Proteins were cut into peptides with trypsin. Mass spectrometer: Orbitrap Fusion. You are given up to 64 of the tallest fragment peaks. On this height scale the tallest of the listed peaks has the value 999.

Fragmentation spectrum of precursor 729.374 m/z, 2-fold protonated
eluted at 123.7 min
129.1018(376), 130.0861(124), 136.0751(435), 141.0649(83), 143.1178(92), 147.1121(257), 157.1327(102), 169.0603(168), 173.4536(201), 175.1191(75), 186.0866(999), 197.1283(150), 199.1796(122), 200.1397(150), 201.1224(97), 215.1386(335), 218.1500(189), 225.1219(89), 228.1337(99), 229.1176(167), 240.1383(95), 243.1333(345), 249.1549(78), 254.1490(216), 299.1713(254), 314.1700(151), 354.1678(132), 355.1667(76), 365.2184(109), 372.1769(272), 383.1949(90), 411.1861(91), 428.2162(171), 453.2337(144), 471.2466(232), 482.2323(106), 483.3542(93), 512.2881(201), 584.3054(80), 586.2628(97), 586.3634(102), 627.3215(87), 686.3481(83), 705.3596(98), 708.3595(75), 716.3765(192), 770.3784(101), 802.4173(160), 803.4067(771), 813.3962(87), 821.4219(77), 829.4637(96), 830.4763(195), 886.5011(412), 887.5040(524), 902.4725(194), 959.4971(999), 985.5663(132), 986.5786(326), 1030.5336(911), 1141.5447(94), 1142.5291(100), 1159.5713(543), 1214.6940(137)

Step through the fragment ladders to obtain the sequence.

Precursor: m/z 729.374; charge: 2+; neutral mass: 1456.733 Da.

Here is the y series, read from the C-terminus and starting from water plus a proton (19.018):
y1 147.1121: +128.0943 = K
y2 218.1500: +71.0379 = A
y3 365.2184: +147.0684 = F
y4 512.2881: +147.0697 = F
y6 716.3765: +204.0884 = tentatively F + G, order unknown
y7 803.4067: +87.0302 = S
y8 902.4725: +99.0658 = V
y9 959.4971: +57.0246 = G
y10 1030.5336: +71.0365 = A
y11 1159.5713: +129.0377 = E
Last y ion to MH+: 298.17 = residues left unassigned

The b ions, taken from the N-terminus, build up from a proton (1.007):
b2 186.0866: +185.0793 = tentatively A + N, or G + Q, order unknown
b3 299.1713: +113.0847 = L/I
b4 428.2162: +129.0449 = E

Reading, N- to C-terminus: {185.0793}LEAGVS{204.0884}FFAK (unresolved stretches are given as masses). I and L are not distinguished.

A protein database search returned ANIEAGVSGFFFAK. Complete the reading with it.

185.0793 Da is AN, whose residues add up to 185.080.
204.0884 Da is GF, whose residues add up to 204.090.
Its calculated mass is 1456.735 Da, and the precursor gives 1456.733.

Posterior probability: 99%
Matched peaks:
186.0866 → b2
959.4971 → y9
1030.5336 → y10
803.4067 → y7
1159.5713 → y11
129.1018 → y1-H2O
243.1333 → internal IE
215.1386 → internal IE-CO
147.1121 → y1
299.1713 → b3
471.2466 → y9-H2O++
512.2881 → y4
902.4725 → y8
716.3765 → y6
218.1500 → y2
428.2162 → b4
169.0603 → b2-NH3
314.1700 → internal IEA
200.1397 → y2-H2O
130.0861 → y1-NH3
365.2184 → y3
228.1337 → internal NI
201.1224 → y2-NH3
411.1861 → b4-NH3
225.1219 → internal IE-H2O